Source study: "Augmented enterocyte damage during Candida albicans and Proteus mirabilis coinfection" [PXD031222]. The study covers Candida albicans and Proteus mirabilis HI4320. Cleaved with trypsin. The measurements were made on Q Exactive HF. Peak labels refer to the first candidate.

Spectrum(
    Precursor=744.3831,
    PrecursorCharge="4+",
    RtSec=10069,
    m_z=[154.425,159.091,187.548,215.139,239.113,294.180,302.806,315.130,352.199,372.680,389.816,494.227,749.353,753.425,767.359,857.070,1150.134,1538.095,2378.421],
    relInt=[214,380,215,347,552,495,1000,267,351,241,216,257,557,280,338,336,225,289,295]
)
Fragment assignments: y6 = 753.425; b2 +TH = 239.113; b3 +L = 352.199; b7 = 767.359; b7-18 = 749.353; int(QDA) = 315.130; imm W = 159.091
Call: THLQDATPLTLGQEISGWAAMLEHNIK 60%; else another sequence or form 40%